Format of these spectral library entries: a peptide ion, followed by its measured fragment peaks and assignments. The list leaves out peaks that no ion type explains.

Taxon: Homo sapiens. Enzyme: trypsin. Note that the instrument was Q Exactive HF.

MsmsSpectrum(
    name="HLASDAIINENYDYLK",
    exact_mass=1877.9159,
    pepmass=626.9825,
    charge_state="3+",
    masses=[110.072, 129.103, 130.087, 136.076, 147.113, 157.134, 185.129, 223.156, 228.135, 251.151, 260.198, 524.249, 567.293, 595.287, 680.377, 708.371, 815.398, 1058.489],
    heights=[4792, 7393, 1968, 4919, 3494, 1779, 1442, 1444, 1772, 2642, 1219, 2551, 1846, 10000, 2157, 6123, 1622, 3303],
    annotation=["imm. H", "y1-H2O+", "y1-NH3+", "imm. Y", "y1+", "internal-LA-CO", "internal-LA", "a2+", "internal-IN", "b2+", "y2+", "b5+", "a6+", "b6+", "a7+", "b7+", "y6+", "y8+"]
)
Confidence: very high, 99%

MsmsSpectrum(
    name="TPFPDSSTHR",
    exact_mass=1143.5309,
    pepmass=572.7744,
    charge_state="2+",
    masses=[110.072, 120.081, 171.113, 175.120, 199.109, 213.087, 217.134, 245.129, 328.167, 346.178, 400.189, 473.725, 587.292, 702.319, 781.361, 782.347, 799.373, 946.447],
    heights=[589, 5288, 2852, 2308, 2534, 440, 2080, 811, 392, 924, 2656, 770, 2499, 1666, 395, 482, 10000, 3108],
    annotation=["imm. H", "imm. F", "a2+", "y1+", "b2+", "internal-PD", "internal-PF-CO", "internal-PF", "b3-H2O+", "b3+", "y7++", "y8++", "y5+", "y6+", "y7-H2O+", "y7-NH3+", "y7+", "y8+"]
)
Confidence: very high, 99%

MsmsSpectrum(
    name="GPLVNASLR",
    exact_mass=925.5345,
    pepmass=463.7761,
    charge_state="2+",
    masses=[112.087, 127.087, 155.082, 158.093, 173.129, 175.120, 183.150, 201.124, 211.145, 240.171, 268.167, 375.236, 446.274, 543.289, 560.318, 659.386, 772.472],
    heights=[1198, 6689, 10000, 1761, 3298, 5679, 1040, 1007, 868, 1425, 3254, 844, 1473, 828, 7959, 8462, 5020],
    annotation=["imm. R-NH3", "a2+", "b2+", "y1-NH3+", "internal-SL-CO", "y1+", "internal-PL-CO", "internal-SL", "internal-PL", "a3+", "b3+", "y3+", "y4+", "y5-NH3+", "y5+", "y6+", "y7+"]
)
Confidence: very high, 99%